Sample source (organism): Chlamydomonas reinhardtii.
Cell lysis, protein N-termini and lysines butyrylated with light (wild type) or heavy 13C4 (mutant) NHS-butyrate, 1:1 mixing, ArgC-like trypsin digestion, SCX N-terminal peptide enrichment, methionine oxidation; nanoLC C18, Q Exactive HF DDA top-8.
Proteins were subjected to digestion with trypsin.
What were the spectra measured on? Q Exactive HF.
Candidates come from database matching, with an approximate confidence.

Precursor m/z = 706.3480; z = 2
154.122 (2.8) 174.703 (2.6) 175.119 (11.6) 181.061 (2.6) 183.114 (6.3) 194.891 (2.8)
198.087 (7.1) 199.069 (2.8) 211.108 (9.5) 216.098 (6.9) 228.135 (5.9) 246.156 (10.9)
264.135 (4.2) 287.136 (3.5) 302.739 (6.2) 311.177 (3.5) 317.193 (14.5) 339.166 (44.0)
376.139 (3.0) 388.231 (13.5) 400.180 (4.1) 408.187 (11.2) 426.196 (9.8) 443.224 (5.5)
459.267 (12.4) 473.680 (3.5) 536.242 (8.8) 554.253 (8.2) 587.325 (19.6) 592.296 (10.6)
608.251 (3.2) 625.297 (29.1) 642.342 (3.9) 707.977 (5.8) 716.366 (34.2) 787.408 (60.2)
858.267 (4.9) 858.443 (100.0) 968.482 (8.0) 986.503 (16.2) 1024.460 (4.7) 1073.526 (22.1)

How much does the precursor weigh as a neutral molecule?
Taking the proton mass 1.00728 off the m/z and then multiplying by 2 gives 1410.681 Da.

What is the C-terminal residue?
Arginine, symbol R.

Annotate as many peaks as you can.
y1 +R	175.119
y2 +A	246.156
y3 +A	317.193
y4 +A	388.231
y5 +A	459.267
y6 +Q	587.325
y7 +E	716.366
y8 +A	787.408
y9 +A	858.443
y10 +Q	986.503
y11 +S	1073.526
b2 +(pyro)-QV	211.108
b3 +Q	339.166
b4 +S	426.196
b5 +Q	554.253
b6 +A	625.297
b10	1024.460
y10-H2O	968.482
y12-H2O++	592.296
b4-H2O	408.187
b5-H2O	536.242
a2	183.114
int(QS-H2O)	198.087
int(QS)	216.098
int(VQ)	228.135
int(SQA)	287.136
int(QAAE)	400.180
int(VQSQ)	443.224

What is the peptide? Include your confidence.
(pyro)-QVQSQAAEQAAAAR
Assignment confidence: secure, 99%

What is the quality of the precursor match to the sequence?
A theoretical m/z of 706.3499 puts the error at -2.6 ppm.

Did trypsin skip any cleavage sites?
It has none.